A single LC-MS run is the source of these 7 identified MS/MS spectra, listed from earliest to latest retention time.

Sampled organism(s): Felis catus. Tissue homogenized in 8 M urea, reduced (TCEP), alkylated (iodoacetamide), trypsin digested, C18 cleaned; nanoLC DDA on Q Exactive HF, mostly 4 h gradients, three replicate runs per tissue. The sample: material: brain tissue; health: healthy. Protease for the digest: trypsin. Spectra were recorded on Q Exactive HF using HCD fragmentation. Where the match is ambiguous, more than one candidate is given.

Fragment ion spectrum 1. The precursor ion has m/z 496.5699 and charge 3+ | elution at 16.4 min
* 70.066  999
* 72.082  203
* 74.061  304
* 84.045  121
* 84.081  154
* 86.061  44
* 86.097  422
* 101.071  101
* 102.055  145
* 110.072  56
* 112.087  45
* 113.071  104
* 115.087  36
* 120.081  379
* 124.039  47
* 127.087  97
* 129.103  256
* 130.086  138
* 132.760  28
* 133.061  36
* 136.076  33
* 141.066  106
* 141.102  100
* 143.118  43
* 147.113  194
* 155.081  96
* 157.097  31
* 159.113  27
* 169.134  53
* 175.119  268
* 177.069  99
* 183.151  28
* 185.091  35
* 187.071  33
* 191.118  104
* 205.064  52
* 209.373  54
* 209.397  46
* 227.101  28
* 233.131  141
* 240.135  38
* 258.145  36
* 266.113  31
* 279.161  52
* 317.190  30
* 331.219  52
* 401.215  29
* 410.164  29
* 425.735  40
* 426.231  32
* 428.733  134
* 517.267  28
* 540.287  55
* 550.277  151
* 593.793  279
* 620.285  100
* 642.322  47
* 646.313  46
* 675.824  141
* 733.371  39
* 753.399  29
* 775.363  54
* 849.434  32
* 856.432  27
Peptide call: M[Oxidation]GPSGGEGLEPERR
Certainty: 99%
Other candidates: n/a
PTMs: oxidation on M1
Observed mass: 1486.688 Da
Interpreted peaks:
* 70.066  999 (immonium P)
* 72.082  203 (?)
* 74.061  304 (?)
* 84.045  121 (immonium E-H2O)
* 84.081  154 (?)
* 86.061  44 (?)
* 86.097  422 (immonium L/I)
* 101.071  101 (?)
* 102.055  145 (immonium E)
* 110.072  56 (?)
* 112.087  45 (immonium R-NH3)
* 113.071  104 (?)
* 115.087  36 (?)
* 120.081  379 (?)
* 124.039  47 (?)
* 127.087  97 (?)
* 129.103  256 (?)
* 130.086  138 (?)
* 132.760  28 (?)
* 133.061  36 (?)
* 136.076  33 (?)
* 141.066  106 (b2-CH4SO)
* 141.102  100 (?)
* 143.118  43 (?)
* 147.113  194 (?)
* 155.081  96 (?)
* 157.097  31 (?)
* 159.113  27 (?)
* 169.134  53 (?)
* 175.119  268 (y1)
* 177.069  99 (a2)
* 183.151  28 (?)
* 185.091  35 (?)
* 187.071  33 (?)
* 191.118  104 (?)
* 205.064  52 (b2)
* 209.373  54 (?)
* 209.397  46 (?)
* 227.101  28 (?)
* 233.131  141 (?)
* 240.135  38 (?)
* 258.145  36 (?)
* 266.113  31 (?)
* 279.161  52 (y4++)
* 317.190  30 (?)
* 331.219  52 (y2)
* 401.215  29 (?)
* 410.164  29 (?)
* 425.735  40 (?)
* 426.231  32 (?)
* 428.733  134 (y7++)
* 517.267  28 (?)
* 540.287  55 (y4-NH3)
* 550.277  151 (y10++)
* 593.793  279 (y11++)
* 620.285  100 (?)
* 642.322  47 (y12++)
* 646.313  46 (?)
* 675.824  141 (?)
* 733.371  39 (?)
* 753.399  29 (?)
* 775.363  54 (?)
* 849.434  32 (?)
* 856.432  27 (?)

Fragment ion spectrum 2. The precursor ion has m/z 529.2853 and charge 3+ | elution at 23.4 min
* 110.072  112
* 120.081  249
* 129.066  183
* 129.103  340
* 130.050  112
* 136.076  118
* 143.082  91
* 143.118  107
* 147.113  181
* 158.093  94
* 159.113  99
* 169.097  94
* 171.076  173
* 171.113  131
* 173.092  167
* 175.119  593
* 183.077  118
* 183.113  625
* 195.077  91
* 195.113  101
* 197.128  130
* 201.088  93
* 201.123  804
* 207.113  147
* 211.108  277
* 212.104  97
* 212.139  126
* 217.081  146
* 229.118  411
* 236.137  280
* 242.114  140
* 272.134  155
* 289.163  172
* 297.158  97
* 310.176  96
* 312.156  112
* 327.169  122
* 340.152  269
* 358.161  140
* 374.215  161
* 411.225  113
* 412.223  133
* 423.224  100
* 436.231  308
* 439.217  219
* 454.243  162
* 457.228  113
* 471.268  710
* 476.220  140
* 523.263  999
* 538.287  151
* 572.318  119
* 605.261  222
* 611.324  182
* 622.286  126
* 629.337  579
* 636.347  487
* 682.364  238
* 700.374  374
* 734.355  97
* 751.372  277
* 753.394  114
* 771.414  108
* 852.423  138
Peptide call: EVEVVASTAAGTPAQR
Certainty: 99%
Other candidates: n/a
PTMs: none
Observed mass: 1584.834 Da
Interpreted peaks:
* 110.072  112 (?)
* 120.081  249 (?)
* 129.066  183 (internal AG)
* 129.103  340 (?)
* 130.050  112 (?)
* 136.076  118 (?)
* 143.082  91 (internal AA)
* 143.118  107 (internal VA-CO)
* 147.113  181 (?)
* 158.093  94 (y1-NH3)
* 159.113  99 (?)
* 169.097  94 (internal PA)
* 171.076  173 (?)
* 171.113  131 (internal VA)
* 173.092  167 (internal TA)
* 175.119  593 (y1)
* 183.077  118 (?)
* 183.113  625 (?)
* 195.077  91 (?)
* 195.113  101 (?)
* 197.128  130 (?)
* 201.088  93 (?)
* 201.123  804 (a2)
* 207.113  147 (?)
* 211.108  277 (b2-H2O)
* 212.104  97 (?)
* 212.139  126 (?)
* 217.081  146 (?)
* 229.118  411 (b2)
* 236.137  280 (y4++)
* 242.114  140 (?)
* 272.134  155 (?)
* 289.163  172 (?)
* 297.158  97 (internal PAQ)
* 310.176  96 (?)
* 312.156  112 (?)
* 327.169  122 (internal AGTP)
* 340.152  269 (b3-H2O)
* 358.161  140 (b3)
* 374.215  161 (y3)
* 411.225  113 (?)
* 412.223  133 (?)
* 423.224  100 (?)
* 436.231  308 (?)
* 439.217  219 (b4-H2O)
* 454.243  162 (y4-NH3)
* 457.228  113 (b4)
* 471.268  710 (y4)
* 476.220  140 (?)
* 523.263  999 (?)
* 538.287  151 (b5-H2O)
* 572.318  119 (y5)
* 605.261  222 (?)
* 611.324  182 (y6-H2O)
* 622.286  126 (?)
* 629.337  579 (y6)
* 636.347  487 (?)
* 682.364  238 (y7-H2O)
* 700.374  374 (y7)
* 734.355  97 (?)
* 751.372  277 (?)
* 753.394  114 (y8-H2O)
* 771.414  108 (y8)
* 852.423  138 (?)
Probably mixed in: KM[Oxidation]EAEQTDLSFNR (3+, m/z 528.92): y2 289.163, y3 436.231, b4 476.220, y4 523.263, b5 605.261, y5 636.347, y6 751.372, y7 852.423

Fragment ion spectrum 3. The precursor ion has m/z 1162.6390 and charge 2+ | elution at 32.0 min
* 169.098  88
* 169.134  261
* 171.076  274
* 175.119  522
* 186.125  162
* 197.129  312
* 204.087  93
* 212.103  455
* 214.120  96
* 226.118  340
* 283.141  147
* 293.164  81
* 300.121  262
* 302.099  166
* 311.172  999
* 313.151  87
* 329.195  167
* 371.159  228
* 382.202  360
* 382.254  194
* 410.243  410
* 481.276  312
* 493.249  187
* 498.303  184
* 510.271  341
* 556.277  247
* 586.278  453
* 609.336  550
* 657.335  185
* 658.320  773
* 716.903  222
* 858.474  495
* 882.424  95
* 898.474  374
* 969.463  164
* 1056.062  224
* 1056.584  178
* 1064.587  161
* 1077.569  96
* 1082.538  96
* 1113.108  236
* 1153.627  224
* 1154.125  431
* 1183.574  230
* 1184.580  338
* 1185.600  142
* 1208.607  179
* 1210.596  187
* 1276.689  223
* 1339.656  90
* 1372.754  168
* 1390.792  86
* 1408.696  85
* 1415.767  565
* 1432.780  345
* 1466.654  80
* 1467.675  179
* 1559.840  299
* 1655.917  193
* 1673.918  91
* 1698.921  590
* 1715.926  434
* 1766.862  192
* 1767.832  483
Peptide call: VPNVAQPSVPVAAGPVVRPC[Carbamidomethyl]PGR
Certainty: 90%
Other candidates: n/a
PTMs: carbamidomethylation on C20
Observed mass: 2323.263 Da
Interpreted peaks:
* 169.098  88 (?)
* 169.134  261 (a2)
* 171.076  274 (?)
* 175.119  522 (y1)
* 186.125  162 (internal NV-CO)
* 197.129  312 (b2)
* 204.087  93 (?)
* 212.103  455 (internal PN)
* 214.120  96 (internal NV)
* 226.118  340 (internal QP)
* 283.141  147 (?)
* 293.164  81 (b3-H2O)
* 300.121  262 (?)
* 302.099  166 (?)
* 311.172  999 (b3)
* 313.151  87 (internal QPS)
* 329.195  167 (y3)
* 371.159  228 (?)
* 382.202  360 (?)
* 382.254  194 (?)
* 410.243  410 (b4)
* 481.276  312 (b5)
* 493.249  187 (?)
* 498.303  184 (?)
* 510.271  341 (internal PNVAQ)
* 556.277  247 (?)
* 586.278  453 (y5)
* 609.336  550 (b6)
* 657.335  185 (?)
* 658.320  773 (?)
* 716.903  222 (y14++)
* 858.474  495 (y17++)
* 882.424  95 (?)
* 898.474  374 (?)
* 969.463  164 (?)
* 1056.062  224 (y21-NH3++)
* 1056.584  178 (?)
* 1064.587  161 (y21++)
* 1077.569  96 (y10-NH3)
* 1082.538  96 (?)
* 1113.108  236 (y22++)
* 1153.627  224 (p-H2O++)
* 1154.125  431 (p-NH3++)
* 1183.574  230 (?)
* 1184.580  338 (?)
* 1185.600  142 (?)
* 1208.607  179 (?)
* 1210.596  187 (?)
* 1276.689  223 (?)
* 1339.656  90 (?)
* 1372.754  168 (?)
* 1390.792  86 (?)
* 1408.696  85 (?)
* 1415.767  565 (y14-NH3)
* 1432.780  345 (y14)
* 1466.654  80 (?)
* 1467.675  179 (?)
* 1559.840  299 (?)
* 1655.917  193 (?)
* 1673.918  91 (?)
* 1698.921  590 (y17-NH3)
* 1715.926  434 (y17)
* 1766.862  192 (?)
* 1767.832  483 (?)

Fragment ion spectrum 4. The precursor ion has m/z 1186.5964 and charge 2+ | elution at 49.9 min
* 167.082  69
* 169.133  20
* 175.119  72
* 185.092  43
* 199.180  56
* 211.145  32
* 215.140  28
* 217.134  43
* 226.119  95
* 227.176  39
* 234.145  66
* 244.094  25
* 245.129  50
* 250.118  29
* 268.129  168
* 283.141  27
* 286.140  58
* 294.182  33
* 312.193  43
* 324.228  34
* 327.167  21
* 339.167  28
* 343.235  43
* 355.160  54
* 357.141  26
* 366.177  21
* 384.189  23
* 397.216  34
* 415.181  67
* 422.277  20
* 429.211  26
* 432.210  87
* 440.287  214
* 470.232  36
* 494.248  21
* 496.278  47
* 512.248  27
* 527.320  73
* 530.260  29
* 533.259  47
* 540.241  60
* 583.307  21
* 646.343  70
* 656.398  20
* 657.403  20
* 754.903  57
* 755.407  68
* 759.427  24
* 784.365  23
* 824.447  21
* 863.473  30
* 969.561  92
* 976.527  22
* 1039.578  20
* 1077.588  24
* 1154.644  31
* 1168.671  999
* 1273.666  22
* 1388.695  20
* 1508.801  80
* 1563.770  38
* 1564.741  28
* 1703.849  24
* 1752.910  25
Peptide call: GPQTGEVSDLDSFGNLEVSPPVK
Certainty: 90%
Other candidates: n/a
PTMs: none
Observed mass: 2371.178 Da
Interpreted peaks:
* 167.082  69 (?)
* 169.133  20 (?)
* 175.119  72 (?)
* 185.092  43 (?)
* 199.180  56 (?)
* 211.145  32 (?)
* 215.140  28 (?)
* 217.134  43 (?)
* 226.119  95 (?)
* 227.176  39 (?)
* 234.145  66 (?)
* 244.094  25 (?)
* 245.129  50 (?)
* 250.118  29 (?)
* 268.129  168 (?)
* 283.141  27 (b3)
* 286.140  58 (?)
* 294.182  33 (?)
* 312.193  43 (?)
* 324.228  34 (?)
* 327.167  21 (?)
* 339.167  28 (?)
* 343.235  43 (y3)
* 355.160  54 (?)
* 357.141  26 (?)
* 366.177  21 (b4-H2O)
* 384.189  23 (b4)
* 397.216  34 (?)
* 415.181  67 (?)
* 422.277  20 (y4-H2O)
* 429.211  26 (?)
* 432.210  87 (?)
* 440.287  214 (y4)
* 470.232  36 (?)
* 494.248  21 (?)
* 496.278  47 (?)
* 512.248  27 (?)
* 527.320  73 (y5)
* 530.260  29 (?)
* 533.259  47 (?)
* 540.241  60 (?)
* 583.307  21 (?)
* 646.343  70 (?)
* 656.398  20 (?)
* 657.403  20 (?)
* 754.903  57 (?)
* 755.407  68 (?)
* 759.427  24 (?)
* 784.365  23 (?)
* 824.447  21 (?)
* 863.473  30 (?)
* 969.561  92 (?)
* 976.527  22 (?)
* 1039.578  20 (y10)
* 1077.588  24 (?)
* 1154.644  31 (?)
* 1168.671  999 (?)
* 1273.666  22 (?)
* 1388.695  20 (y13)
* 1508.801  80 (?)
* 1563.770  38 (?)
* 1564.741  28 (?)
* 1703.849  24 (y16)
* 1752.910  25 (?)

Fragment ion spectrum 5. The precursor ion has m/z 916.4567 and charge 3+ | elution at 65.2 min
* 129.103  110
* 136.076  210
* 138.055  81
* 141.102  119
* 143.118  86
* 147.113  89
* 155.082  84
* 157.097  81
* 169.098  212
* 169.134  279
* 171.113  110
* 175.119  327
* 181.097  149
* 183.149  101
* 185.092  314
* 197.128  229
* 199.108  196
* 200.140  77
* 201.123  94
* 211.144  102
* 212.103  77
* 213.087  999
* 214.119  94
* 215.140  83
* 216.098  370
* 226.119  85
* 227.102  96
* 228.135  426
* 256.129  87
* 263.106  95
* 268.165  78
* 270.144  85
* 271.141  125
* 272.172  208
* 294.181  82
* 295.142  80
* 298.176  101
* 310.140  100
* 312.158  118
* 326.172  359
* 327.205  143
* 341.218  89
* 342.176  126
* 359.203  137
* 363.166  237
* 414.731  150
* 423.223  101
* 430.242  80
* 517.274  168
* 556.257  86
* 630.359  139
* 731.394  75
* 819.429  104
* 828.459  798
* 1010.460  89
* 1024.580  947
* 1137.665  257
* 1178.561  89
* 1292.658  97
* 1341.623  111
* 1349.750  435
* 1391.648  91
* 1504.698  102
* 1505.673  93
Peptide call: SQFFEQGSSDSVVPDLPVPTLSAPSR
Certainty: 90%
Other candidates: n/a
PTMs: none
Observed mass: 2746.348 Da
Interpreted peaks:
* 129.103  110 (?)
* 136.076  210 (?)
* 138.055  81 (?)
* 141.102  119 (?)
* 143.118  86 (?)
* 147.113  89 (?)
* 155.082  84 (?)
* 157.097  81 (?)
* 169.098  212 (?)
* 169.134  279 (?)
* 171.113  110 (?)
* 175.119  327 (y1)
* 181.097  149 (?)
* 183.149  101 (?)
* 185.092  314 (?)
* 197.128  229 (?)
* 199.108  196 (?)
* 200.140  77 (?)
* 201.123  94 (?)
* 211.144  102 (?)
* 212.103  77 (?)
* 213.087  999 (?)
* 214.119  94 (?)
* 215.140  83 (?)
* 216.098  370 (b2)
* 226.119  85 (?)
* 227.102  96 (?)
* 228.135  426 (?)
* 256.129  87 (internal SAP)
* 263.106  95 (?)
* 268.165  78 (?)
* 270.144  85 (?)
* 271.141  125 (?)
* 272.172  208 (?)
* 294.181  82 (internal PVP)
* 295.142  80 (?)
* 298.176  101 (internal VPT)
* 310.140  100 (?)
* 312.158  118 (internal VPD)
* 326.172  359 (internal PDL)
* 327.205  143 (?)
* 341.218  89 (?)
* 342.176  126 (y3-NH3)
* 359.203  137 (y3)
* 363.166  237 (b3)
* 414.731  150 (y8++)
* 423.223  101 (internal PDLP)
* 430.242  80 (y4)
* 517.274  168 (y5)
* 556.257  86 (?)
* 630.359  139 (y6)
* 731.394  75 (?)
* 819.429  104 (?)
* 828.459  798 (y8)
* 1010.460  89 (?)
* 1024.580  947 (y10)
* 1137.665  257 (y11)
* 1178.561  89 (?)
* 1292.658  97 (?)
* 1341.623  111 (?)
* 1349.750  435 (y13)
* 1391.648  91 (?)
* 1504.698  102 (?)
* 1505.673  93 (?)

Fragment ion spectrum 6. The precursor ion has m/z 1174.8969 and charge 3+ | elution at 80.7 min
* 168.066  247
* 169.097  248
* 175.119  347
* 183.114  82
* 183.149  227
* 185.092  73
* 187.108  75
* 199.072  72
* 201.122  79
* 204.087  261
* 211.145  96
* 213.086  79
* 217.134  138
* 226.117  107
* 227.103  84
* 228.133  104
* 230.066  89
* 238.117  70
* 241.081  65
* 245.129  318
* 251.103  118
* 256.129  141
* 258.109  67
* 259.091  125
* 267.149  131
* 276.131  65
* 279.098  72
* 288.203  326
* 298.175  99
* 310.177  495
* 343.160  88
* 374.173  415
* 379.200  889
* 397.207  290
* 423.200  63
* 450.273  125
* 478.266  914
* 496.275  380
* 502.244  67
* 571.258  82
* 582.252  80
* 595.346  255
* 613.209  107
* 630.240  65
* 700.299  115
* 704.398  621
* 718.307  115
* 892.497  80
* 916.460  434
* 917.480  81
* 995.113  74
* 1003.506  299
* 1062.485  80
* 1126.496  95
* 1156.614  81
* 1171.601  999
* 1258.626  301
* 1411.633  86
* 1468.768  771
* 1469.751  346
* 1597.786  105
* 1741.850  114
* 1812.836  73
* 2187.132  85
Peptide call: [Gln->pyro-Glu]-QVVSVVQDEEAGLPFEAGSEPLSPASPDSVTELR
Certainty: 90%
Other candidates: n/a
PTMs: cyclisation to pyroglutamate on the N-terminus
Observed mass: 3521.669 Da
Interpreted peaks:
* 168.066  247 (?)
* 169.097  248 (internal PA)
* 175.119  347 (y1)
* 183.114  82 (a2)
* 183.149  227 (internal LP-CO)
* 185.092  73 (internal SP)
* 187.108  75 (internal VS)
* 199.072  72 (?)
* 201.122  79 (internal LS)
* 204.087  261 (?)
* 211.145  96 (internal LP)
* 213.086  79 (internal PD)
* 217.134  138 (internal PF-CO)
* 226.117  107 (?)
* 227.103  84 (internal EP)
* 228.133  104 (internal VQ)
* 230.066  89 (?)
* 238.117  70 (internal SPA-H2O)
* 241.081  65 (internal EE-H2O)
* 245.129  318 (internal PF)
* 251.103  118 (?)
* 256.129  141 (internal SPA)
* 258.109  67 (internal EAG)
* 259.091  125 (internal EE)
* 267.149  131 (?)
* 276.131  65 (?)
* 279.098  72 (?)
* 288.203  326 (y2)
* 298.175  99 (internal PLS)
* 310.177  495 (b3)
* 343.160  88 (internal VQD)
* 374.173  415 (internal PFE)
* 379.200  889 (b4-H2O)
* 397.207  290 (b4)
* 423.200  63 (?)
* 450.273  125 (?)
* 478.266  914 (b5-H2O)
* 496.275  380 (b5)
* 502.244  67 (?)
* 571.258  82 (?)
* 582.252  80 (?)
* 595.346  255 (b6)
* 613.209  107 (?)
* 630.240  65 (?)
* 700.299  115 (?)
* 704.398  621 (y6)
* 718.307  115 (?)
* 892.497  80 (?)
* 916.460  434 (y8)
* 917.480  81 (?)
* 995.113  74 (?)
* 1003.506  299 (y9)
* 1062.485  80 (?)
* 1126.496  95 (?)
* 1156.614  81 (?)
* 1171.601  999 (y11)
* 1258.626  301 (y12)
* 1411.633  86 (?)
* 1468.768  771 (y14)
* 1469.751  346 (?)
* 1597.786  105 (y15)
* 1741.850  114 (y17)
* 1812.836  73 (?)
* 2187.132  85 (?)

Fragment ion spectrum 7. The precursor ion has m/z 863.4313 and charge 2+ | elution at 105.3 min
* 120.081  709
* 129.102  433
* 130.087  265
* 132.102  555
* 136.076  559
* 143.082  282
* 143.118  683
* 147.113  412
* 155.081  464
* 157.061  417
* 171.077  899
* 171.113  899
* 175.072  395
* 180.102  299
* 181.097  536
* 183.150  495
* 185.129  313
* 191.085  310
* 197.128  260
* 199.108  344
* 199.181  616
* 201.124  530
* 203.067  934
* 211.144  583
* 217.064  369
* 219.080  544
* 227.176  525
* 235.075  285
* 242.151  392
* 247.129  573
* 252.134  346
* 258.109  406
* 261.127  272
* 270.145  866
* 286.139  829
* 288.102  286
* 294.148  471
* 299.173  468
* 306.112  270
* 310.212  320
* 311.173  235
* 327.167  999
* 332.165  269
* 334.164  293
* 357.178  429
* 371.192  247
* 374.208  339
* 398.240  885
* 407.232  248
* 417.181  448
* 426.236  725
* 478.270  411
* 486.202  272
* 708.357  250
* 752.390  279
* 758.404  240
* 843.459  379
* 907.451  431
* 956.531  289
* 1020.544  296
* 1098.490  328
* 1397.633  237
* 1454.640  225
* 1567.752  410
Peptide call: ILM[Oxidation]ANFLAQTEALM[Oxidation]K
Certainty: 90%
Other candidates: n/a
PTMs: oxidation on M3 and oxidation on M14
Observed mass: 1724.848 Da
Interpreted peaks:
* 120.081  709 (immonium F)
* 129.102  433 (y1-H2O)
* 130.087  265 (y1-NH3)
* 132.102  555 (?)
* 136.076  559 (?)
* 143.082  282 (?)
* 143.118  683 (?)
* 147.113  412 (y1)
* 155.081  464 (?)
* 157.061  417 (?)
* 171.077  899 (?)
* 171.113  899 (?)
* 175.072  395 (?)
* 180.102  299 (?)
* 181.097  536 (?)
* 183.150  495 (?)
* 185.129  313 (?)
* 191.085  310 (?)
* 197.128  260 (?)
* 199.108  344 (?)
* 199.181  616 (a2)
* 201.124  530 (?)
* 203.067  934 (?)
* 211.144  583 (?)
* 217.064  369 (?)
* 219.080  544 (?)
* 227.176  525 (b2)
* 235.075  285 (?)
* 242.151  392 (?)
* 247.129  573 (?)
* 252.134  346 (?)
* 258.109  406 (?)
* 261.127  272 (?)
* 270.145  866 (?)
* 286.139  829 (?)
* 288.102  286 (?)
* 294.148  471 (y2)
* 299.173  468 (?)
* 306.112  270 (?)
* 310.212  320 (b3-CH4SO)
* 311.173  235 (?)
* 327.167  999 (?)
* 332.165  269 (?)
* 334.164  293 (?)
* 357.178  429 (?)
* 371.192  247 (?)
* 374.208  339 (b3)
* 398.240  885 (?)
* 407.232  248 (y3)
* 417.181  448 (?)
* 426.236  725 (?)
* 478.270  411 (y4)
* 486.202  272 (?)
* 708.357  250 (y6)
* 752.390  279 (?)
* 758.404  240 (?)
* 843.459  379 (y8-CH4SO)
* 907.451  431 (y8)
* 956.531  289 (?)
* 1020.544  296 (y9)
* 1098.490  328 (?)
* 1397.633  237 (?)
* 1454.640  225 (?)
* 1567.752  410 (?)